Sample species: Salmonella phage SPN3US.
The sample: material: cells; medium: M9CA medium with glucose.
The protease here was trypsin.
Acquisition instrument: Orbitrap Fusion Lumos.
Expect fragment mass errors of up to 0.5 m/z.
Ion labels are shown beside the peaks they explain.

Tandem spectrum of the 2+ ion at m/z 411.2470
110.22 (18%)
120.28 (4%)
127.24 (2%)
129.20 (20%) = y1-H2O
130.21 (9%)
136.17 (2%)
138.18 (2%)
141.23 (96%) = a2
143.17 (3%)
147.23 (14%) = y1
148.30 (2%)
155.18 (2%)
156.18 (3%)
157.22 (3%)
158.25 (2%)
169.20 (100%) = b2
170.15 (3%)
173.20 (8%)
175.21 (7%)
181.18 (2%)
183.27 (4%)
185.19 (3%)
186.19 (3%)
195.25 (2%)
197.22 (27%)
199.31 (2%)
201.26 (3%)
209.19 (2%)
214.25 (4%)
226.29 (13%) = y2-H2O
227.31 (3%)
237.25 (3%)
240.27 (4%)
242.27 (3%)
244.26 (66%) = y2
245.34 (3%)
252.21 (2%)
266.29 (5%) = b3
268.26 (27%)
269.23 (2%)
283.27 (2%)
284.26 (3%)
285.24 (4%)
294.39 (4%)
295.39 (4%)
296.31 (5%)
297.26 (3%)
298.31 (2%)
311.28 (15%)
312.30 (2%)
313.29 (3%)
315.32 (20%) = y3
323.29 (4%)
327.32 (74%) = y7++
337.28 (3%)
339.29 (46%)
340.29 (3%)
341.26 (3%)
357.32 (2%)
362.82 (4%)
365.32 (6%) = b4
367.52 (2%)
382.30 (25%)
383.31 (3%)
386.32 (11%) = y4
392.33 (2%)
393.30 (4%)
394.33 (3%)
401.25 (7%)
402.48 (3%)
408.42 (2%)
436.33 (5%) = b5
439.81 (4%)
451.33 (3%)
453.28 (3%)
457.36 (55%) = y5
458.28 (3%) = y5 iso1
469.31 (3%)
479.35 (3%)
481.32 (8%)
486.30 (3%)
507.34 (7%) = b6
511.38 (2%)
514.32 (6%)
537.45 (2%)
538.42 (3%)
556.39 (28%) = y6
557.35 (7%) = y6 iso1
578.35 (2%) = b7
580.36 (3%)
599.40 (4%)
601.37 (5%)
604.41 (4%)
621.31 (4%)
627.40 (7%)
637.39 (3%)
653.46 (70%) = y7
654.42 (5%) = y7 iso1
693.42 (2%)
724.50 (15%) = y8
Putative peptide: PAPVAAAPK 0.99
Monoisotopic mass: 820.4807 Da | Precursor mass error: -1.5 ppm | Bond coverage: 8 of 8 | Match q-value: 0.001 | Neutral mass: 820.479 Da | Peptide ends: one end was not made by the enzyme | Stretches of unproven order: none